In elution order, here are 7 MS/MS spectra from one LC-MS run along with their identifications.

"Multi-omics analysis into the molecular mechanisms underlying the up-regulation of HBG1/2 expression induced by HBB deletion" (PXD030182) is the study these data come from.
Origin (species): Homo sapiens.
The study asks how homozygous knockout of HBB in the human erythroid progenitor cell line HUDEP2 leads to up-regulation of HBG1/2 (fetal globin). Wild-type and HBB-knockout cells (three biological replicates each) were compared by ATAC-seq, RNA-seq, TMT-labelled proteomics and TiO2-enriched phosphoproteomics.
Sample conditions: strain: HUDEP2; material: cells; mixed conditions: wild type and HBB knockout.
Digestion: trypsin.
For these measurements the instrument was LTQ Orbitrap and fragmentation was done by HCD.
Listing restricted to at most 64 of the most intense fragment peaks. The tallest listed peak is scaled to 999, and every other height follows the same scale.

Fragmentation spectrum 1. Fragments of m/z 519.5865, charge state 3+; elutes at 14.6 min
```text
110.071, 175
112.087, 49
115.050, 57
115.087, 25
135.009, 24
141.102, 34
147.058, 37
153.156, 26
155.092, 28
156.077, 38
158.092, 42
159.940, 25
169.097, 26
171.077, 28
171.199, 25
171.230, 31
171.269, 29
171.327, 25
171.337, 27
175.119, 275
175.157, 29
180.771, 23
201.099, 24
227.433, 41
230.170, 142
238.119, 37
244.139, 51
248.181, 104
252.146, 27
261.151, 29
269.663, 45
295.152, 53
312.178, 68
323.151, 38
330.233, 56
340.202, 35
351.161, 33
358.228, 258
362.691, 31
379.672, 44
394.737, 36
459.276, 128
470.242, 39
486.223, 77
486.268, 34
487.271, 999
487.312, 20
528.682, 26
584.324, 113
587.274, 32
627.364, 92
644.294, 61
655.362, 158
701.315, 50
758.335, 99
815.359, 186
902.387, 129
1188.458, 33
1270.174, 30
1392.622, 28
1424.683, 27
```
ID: [+229.1629]-QEPASGGGGTC[+71.0371]HR
Confidence in the match: 0.90
Protein match: Ephrin type-B receptor 6 (EPHB6, O15197)
Position in protein: 414-426
Species: Homo sapiens
Explained peaks: 487.271 is b2, 175.119 is y1, 358.228 is b1, 815.359 is y8, 110.071 is H immonium, 655.362 is b4, 230.170 is intact tag, 902.387 is y9, 459.276 is a2, 584.324 is b3, 758.335 is y7, 627.364 is a4, 486.223 is y3, 312.178 is y2, 644.294 is y5, 115.050 is int GG, 330.233 is a1, 295.152 is y2-NH3, 701.315 is y6, 112.087 is R-NH3 immonium, 379.672 is y7++, 158.092 is y1-NH3, 470.242 is b2-NH3, 141.102 is int PA-CO, 351.161 is y6++, 587.274 is y4, 169.097 is int PA

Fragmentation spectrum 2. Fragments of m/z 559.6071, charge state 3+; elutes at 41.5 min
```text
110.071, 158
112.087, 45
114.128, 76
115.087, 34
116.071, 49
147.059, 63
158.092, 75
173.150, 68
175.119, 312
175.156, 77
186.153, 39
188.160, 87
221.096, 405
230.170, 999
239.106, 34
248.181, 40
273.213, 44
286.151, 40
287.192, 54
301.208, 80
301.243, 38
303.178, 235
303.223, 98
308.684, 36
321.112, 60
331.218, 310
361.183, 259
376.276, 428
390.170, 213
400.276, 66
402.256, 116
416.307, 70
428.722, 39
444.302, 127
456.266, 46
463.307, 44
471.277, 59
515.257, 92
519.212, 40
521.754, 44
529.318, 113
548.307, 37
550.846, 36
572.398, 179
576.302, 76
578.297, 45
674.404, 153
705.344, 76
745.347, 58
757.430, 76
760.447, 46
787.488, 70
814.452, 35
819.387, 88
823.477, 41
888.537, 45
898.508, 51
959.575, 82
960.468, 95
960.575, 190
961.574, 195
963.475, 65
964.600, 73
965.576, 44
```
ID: [+229.1629]-TAC[+71.0371]ENLTEPDQR
Confidence in the match: 0.90
Protein match: DNA topoisomerase 3-alpha (TOP3A, Q13472)
Position in protein: 188-199
Species: Homo sapiens
Explained peaks: 230.170 is intact tag, 175.119 is y1, 331.218 is b1, 303.178 is y2, 402.256 is b2, 303.223 is a1, 515.257 is y4, 819.387 is b5, 705.344 is b4, 576.302 is b3, 158.092 is y1-NH3, 745.347 is y6, 112.087 is R-NH3 immonium, 286.151 is y2-NH3, 548.307 is a3

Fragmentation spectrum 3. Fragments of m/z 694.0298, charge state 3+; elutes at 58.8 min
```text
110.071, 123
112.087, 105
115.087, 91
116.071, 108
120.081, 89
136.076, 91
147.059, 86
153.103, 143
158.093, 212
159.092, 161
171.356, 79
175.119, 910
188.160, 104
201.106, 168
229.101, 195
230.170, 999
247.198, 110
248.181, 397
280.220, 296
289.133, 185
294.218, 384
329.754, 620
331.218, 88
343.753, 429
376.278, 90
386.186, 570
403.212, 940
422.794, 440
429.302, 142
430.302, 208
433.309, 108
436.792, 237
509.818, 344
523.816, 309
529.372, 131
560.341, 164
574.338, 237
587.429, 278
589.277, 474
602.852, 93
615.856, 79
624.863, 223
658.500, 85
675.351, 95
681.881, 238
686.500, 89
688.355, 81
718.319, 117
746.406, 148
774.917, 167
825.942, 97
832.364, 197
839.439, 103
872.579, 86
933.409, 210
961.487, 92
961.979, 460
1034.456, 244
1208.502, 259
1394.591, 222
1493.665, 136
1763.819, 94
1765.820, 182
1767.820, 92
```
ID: [+229.1629]-K[+229.1629]VWC[+71.0371]TTNEGEPMR
Confidence in the match: 0.90
Protein match: E3 ubiquitin-protein ligase UBR4 (UBR4, Q5T4S7)
Position in protein: 4427-4439
Species: Homo sapiens
Explained peaks: 230.170 is intact tag, 403.212 is y3, 175.119 is y1, 386.186 is y3-NH3, 589.277 is y5, 343.753 is b2++, 294.218 is b1++, 523.816 is b4++, 587.429 is b1, 1208.502 is y10, 1034.456 is y9, 681.881 is b7++, 574.338 is b5++, 436.792 is b3++, 624.863 is b6++, 1394.591 is y11, 158.093 is y1-NH3, 933.409 is y8, 832.364 is y7, 229.101 is int PM, 289.133 is y2-NH3, 201.106 is int PM-CO, 774.917 is b9++, 159.092 is W immonium, 746.406 is b8++, 1493.665 is y12, 718.319 is y6, 112.087 is R-NH3 immonium, 839.439 is b10++, 686.500 is b2, 872.579 is b3, 658.500 is a2, 688.355 is prec-NH3+++, 615.856 is b6-H2O++

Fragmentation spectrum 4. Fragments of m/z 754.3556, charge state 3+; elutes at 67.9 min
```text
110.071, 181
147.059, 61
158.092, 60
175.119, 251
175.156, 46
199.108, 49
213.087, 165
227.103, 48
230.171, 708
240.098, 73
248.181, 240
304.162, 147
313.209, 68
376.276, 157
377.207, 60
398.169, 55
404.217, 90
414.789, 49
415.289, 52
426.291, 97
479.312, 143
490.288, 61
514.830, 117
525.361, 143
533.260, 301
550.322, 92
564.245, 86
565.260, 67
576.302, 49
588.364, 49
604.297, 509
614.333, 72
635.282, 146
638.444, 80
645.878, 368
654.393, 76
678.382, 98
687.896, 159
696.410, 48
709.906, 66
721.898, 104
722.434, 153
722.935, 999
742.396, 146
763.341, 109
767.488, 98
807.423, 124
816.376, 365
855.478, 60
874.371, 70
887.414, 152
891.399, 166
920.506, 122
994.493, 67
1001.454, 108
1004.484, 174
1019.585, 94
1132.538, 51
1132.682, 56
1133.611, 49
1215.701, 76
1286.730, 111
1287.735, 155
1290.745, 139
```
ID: [+229.1629]-C[+71.0371]EAPDANQQLQQAMEER
Confidence in the match: 0.90
Protein match: Golgin subfamily A member 2 (GOLGA2, Q08379)
Position in protein: 356-372
Species: Homo sapiens
Explained peaks: 230.171 is intact tag, 604.297 is b3, 816.376 is b5, 533.260 is b2, 175.119 is y1, 1004.484 is y8, 891.399 is y7, 887.414 is b6, 304.162 is y2, 635.282 is y5, 763.341 is y6, 1001.454 is b7, 404.217 is b1, 564.245 is y4, 874.371 is y7-NH3, 158.092 is y1-NH3, 398.169 is int PDAN, 1132.538 is y9, 576.302 is a3
Probable second peptide in the scan: [TMT6plex]-GPTEQLVSPEPEVHDIER, charge 3, m/z 754.39; its peaks: 614.333 is b4, 742.396 is b5, 855.478 is b6, 994.493 is y8

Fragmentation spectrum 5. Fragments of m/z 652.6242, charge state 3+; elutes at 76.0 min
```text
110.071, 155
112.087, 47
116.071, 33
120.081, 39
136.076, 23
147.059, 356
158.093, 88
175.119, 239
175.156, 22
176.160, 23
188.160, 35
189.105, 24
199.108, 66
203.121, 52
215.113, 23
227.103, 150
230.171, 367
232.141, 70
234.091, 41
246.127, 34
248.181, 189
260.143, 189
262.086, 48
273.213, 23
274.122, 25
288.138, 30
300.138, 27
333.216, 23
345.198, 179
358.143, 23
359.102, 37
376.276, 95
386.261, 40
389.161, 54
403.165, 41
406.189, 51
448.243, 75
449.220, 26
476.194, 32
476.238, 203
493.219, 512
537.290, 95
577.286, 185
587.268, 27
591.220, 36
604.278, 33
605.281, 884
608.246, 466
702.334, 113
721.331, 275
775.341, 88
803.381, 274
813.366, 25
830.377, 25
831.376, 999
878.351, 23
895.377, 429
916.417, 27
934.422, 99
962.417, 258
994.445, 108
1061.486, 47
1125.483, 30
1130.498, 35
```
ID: [+229.1629]-DMEPEMVC[+71.0371]IDSC[+71.0371]GR
Confidence in the match: 0.90
Protein match: Exosome complex component RRP40 (EXOSC3, Q9NQT5)
Position in protein: 173-186
Species: Homo sapiens
Explained peaks: 831.376 is b5, 605.281 is b3, 493.219 is y4, 608.246 is y5, 895.377 is y7, 230.171 is intact tag, 721.331 is y6, 803.381 is a5, 962.417 is b6, 175.119 is y1, 476.238 is b2, 260.143 is int C[+71.0371]I-CO, 577.286 is a3, 345.198 is b1, 227.103 is int EP, 702.334 is b4, 994.445 is y8, 934.422 is a6, 158.093 is y1-NH3, 448.243 is a2, 232.141 is y2, 199.108 is int EP-CO, 389.161 is y3-NH3, 406.189 is y3, 262.086 is int SC[+71.0371], 112.087 is R-NH3 immonium, 1061.486 is b7, 234.091 is int SC[+71.0371]-CO, 403.165 is int C[+71.0371]ID, 591.220 is y5-NH3, 246.127 is int VC[+71.0371]-CO, 476.194 is y4-NH3, 1125.483 is y9, 288.138 is int C[+71.0371]I, 587.268 is b3-H2O, 813.366 is b5-H2O, 274.122 is int VC[+71.0371], 215.113 is y2-NH3, 358.143 is int MEP, 878.351 is y7-NH3

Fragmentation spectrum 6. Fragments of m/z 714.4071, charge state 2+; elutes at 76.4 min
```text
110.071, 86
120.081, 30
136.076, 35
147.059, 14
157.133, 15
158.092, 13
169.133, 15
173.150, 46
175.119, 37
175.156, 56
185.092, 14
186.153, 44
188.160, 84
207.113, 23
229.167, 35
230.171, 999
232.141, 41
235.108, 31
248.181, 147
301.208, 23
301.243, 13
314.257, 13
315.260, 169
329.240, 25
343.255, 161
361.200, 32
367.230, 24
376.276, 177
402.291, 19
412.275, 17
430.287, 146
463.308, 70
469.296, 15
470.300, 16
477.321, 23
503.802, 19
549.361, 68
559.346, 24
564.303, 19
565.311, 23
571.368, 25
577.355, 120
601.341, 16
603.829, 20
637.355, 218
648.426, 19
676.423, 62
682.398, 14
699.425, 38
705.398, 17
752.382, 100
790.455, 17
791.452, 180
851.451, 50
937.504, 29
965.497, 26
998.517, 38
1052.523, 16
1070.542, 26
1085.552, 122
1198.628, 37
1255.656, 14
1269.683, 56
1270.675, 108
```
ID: [+229.1629]-ISFVDC[+71.0371]SK[+229.1629]
Confidence in the match: 0.90
Protein match: Cystathionine gamma-lyase (CTH, P32929)
Position in protein: 132-139
Species: Homo sapiens
Explained peaks: 230.171 is intact tag, 637.355 is y3, 791.452 is b5, 376.276 is y1, 315.260 is a1, 343.255 is b1, 430.287 is b2, 1085.552 is y7, 577.355 is b3, 752.382 is y4, 463.308 is y2, 549.361 is a3, 676.423 is b4, 851.451 is y5, 998.517 is y6, 235.108 is int SF, 120.081 is F immonium, 937.504 is a6, 965.497 is b6, 559.346 is b3-H2O, 207.113 is int SF-CO, 402.291 is a2, 648.426 is a4, 412.275 is b2-H2O, 705.398 is prec-H2O++, 1052.523 is b7

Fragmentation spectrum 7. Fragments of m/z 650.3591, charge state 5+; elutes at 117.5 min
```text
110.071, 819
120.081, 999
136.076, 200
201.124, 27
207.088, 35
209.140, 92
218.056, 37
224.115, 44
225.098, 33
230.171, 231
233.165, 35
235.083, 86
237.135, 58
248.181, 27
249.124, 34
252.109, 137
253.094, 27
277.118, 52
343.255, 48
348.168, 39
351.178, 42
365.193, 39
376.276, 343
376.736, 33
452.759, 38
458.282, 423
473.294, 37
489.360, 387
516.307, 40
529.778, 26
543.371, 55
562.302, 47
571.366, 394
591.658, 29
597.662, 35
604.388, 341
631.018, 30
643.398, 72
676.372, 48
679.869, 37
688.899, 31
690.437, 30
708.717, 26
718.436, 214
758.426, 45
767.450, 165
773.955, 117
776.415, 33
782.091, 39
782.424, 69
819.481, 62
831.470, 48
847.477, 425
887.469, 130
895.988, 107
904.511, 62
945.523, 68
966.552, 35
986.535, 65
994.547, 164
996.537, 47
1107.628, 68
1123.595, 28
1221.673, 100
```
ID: [TMT6plex]-LDIFEFLNHVEDGLK[TMT6plex]DHYDIK[TMT6plex]
Confidence in the match: 0.99
Bonds covered: 18 of 20
Protein match: Cullin-associated NEDD8-dissociated protein 1 (CAND1, Q86VP6)
Position in protein: 1100-1120
Species: Homo sapiens
Explained peaks: 120.081 is F immonium, 110.071 is H immonium, 847.477 is b5, 458.282 is b2, 571.366 is b3, 489.360 is y2, 376.276 is y1, 604.388 is y3, 230.171 is intact tag, 718.436 is b4, 136.076 is Y immonium, 767.450 is y4, 994.547 is b6, 252.109 is int NH, 773.955 is y9++, 895.988 is y11++, 1221.673 is b8, 209.140 is int HV-CO, 643.398 is int DGLK[TMT6plex], 782.424 is b16+++ isotope, 945.523 is y12++, 1107.628 is b7, 904.511 is y5, 819.481 is a5, 237.135 is int HV, 543.371 is a3, 277.118 is int FE, 343.255 is b1, 676.372 is y13+++, 831.470 is y10++, 224.115 is int NH-CO, 351.178 is int NHV, 516.307 is y9+++, 782.091 is b16+++, 365.193 is int LNH, 452.759 is y5++, 473.294 is int K[TMT6plex]D, 679.869 is b9++, 597.662 is y11+++, 966.552 is a6, 249.124 is int FE-CO, 225.098 is int DH-CO, 688.899 is y7++, 690.437 is a4, 253.094 is int DH